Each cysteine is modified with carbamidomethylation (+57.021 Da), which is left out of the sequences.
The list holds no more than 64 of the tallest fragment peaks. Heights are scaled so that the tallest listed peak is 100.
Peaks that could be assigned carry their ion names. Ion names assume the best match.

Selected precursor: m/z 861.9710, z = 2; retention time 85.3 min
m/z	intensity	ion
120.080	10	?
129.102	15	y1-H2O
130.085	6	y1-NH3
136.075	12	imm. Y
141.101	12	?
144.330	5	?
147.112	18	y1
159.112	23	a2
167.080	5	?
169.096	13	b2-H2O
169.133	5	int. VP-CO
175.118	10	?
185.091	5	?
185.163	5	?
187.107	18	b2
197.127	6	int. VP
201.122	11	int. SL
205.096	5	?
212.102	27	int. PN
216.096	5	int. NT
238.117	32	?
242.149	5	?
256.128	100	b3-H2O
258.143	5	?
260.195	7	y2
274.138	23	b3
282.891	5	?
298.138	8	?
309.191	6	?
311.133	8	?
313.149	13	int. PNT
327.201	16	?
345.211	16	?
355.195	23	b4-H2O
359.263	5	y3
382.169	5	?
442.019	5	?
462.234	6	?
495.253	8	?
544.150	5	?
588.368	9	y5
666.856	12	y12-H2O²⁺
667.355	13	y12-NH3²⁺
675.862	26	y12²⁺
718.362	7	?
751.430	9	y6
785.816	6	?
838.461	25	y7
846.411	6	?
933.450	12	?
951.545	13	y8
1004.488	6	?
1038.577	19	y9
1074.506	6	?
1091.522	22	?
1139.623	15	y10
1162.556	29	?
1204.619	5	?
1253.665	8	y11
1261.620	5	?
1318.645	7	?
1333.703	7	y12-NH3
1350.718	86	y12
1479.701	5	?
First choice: VSSVPNTSLSYTQVIK (prob. 0.99)
Modified residues: none; Chemical formula: C76H127N19O26; Precursor error: +4.3 ppm; Cleavages seen: 13 of 15; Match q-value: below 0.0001; Residues whose order the peaks leave open: V1-S2, T12-Q13

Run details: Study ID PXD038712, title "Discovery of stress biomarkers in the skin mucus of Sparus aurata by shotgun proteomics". The sample analysed here came from Sparus aurata. Sample conditions: material: skin mucus; treatment: hypoxia. Peptides were generated by digestion with trypsin. The peptides were measured on Q Exactive.